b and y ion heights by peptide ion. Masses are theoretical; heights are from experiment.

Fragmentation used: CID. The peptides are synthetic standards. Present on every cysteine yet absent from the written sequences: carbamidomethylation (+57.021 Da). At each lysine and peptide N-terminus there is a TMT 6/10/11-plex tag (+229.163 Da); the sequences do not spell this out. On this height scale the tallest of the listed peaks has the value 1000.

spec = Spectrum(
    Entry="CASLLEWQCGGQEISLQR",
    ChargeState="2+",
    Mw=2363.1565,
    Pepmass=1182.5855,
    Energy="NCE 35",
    mz=np.array([390.2009, 416.2616, 461.2380, 494.2645, 503.2936, 548.2700, 574.2798, 616.3777, 638.3091, 661.3541, 731.3488, 745.4203, 774.4381, 795.8701, 852.4121, 873.4789, 903.4807, 908.9542, 930.5003, 952.4702, 987.5218, 1089.5601, 1147.5525, 1217.6187, 1275.6110, 1377.6493, 1434.6708, 1461.6903, 1491.6921, 1590.7329, 1619.7507, 1703.8170, 1748.7933, 1816.9010, 1861.8774, 1903.9331, 1948.9094, 1974.9702]),
    ab=np.array([165, 47, 165, 24, 153, 388, 24, 235, 24, 518, 35, 118, 577, 35, 118, 224, 1000, 24, 153, 47, 400, 388, 635, 329, 271, 129, 82, 612, 94, 459, 71, 224, 129, 47, 106, 94, 71, 59]),
    label=["b1", "y3", "b2", "y9²⁺", "y4", "b3", "y10²⁺", "y5", "y11²⁺", "b4", "y12²⁺", "y6", "b5", "y13²⁺", "y14²⁺", "y7", "b6", "y15²⁺", "y8", "y16²⁺", "y9", "b7", "y10", "b8", "y11", "b9", "b10", "y12", "b11", "y13", "b12", "y14", "b13", "y15", "b14", "y16", "b15", "y17"]
)

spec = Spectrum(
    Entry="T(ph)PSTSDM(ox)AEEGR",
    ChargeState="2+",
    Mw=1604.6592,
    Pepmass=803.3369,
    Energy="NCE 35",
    mz=np.array([232.1404, 361.1830, 411.1842, 412.1662, 490.2256, 561.2627, 595.2690, 598.2484, 708.2981, 823.3251, 898.3757, 910.3571, 1011.4048, 1045.4110, 1195.4895, 1245.4907, 1374.5333]),
    ab=np.array([20, 60, 580, 60, 10, 30, 10, 10, 240, 20, 160, 60, 50, 10, 1000, 40, 40]),
    label=["y2", "y3", "b1", "y7²⁺", "y4", "y5", "b3", "y11²⁺", "y6", "y7", "b6", "y8", "y9", "b7", "y11", "b9", "b10"]
)

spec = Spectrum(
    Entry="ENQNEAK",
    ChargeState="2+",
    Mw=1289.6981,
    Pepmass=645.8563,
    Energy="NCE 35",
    mz=np.array([359.2128, 376.2757, 447.3128, 473.2557, 576.3555, 601.3143, 690.3984, 715.3572, 818.4570, 844.3998, 915.4370, 932.4999]),
    ab=np.array([410, 460, 1000, 260, 240, 310, 450, 340, 230, 800, 600, 780]),
    label=["b1", "y1", "y2", "b2", "y3", "b3", "y4", "b4", "y5", "b5", "b6", "y6"]
)

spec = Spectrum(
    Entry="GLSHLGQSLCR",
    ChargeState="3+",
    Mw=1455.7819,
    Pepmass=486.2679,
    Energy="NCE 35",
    mz=np.array([175.1190, 287.1917, 312.6870, 332.1658, 335.1496, 360.6765, 369.2290, 397.7397, 400.2757, 417.2185, 448.2337, 461.7690, 505.2850, 535.2657, 561.8271, 585.8060, 624.3667, 641.8424, 663.3243, 720.3458, 737.4507, 794.4722, 833.4298]),
    ab=np.array([40, 30, 930, 30, 60, 20, 290, 340, 190, 140, 130, 240, 100, 250, 10, 10, 610, 50, 200, 1000, 10, 20, 260]),
    label=["y1", "b1", "b4²⁺", "y5²⁺", "y2", "y6²⁺", "b5²⁺", "b6²⁺", "b2", "y7²⁺", "y3", "b7²⁺", "b8²⁺", "y4", "b9²⁺", "y10²⁺", "b4", "b10²⁺", "y5", "y6", "b5", "b6", "y7"]
)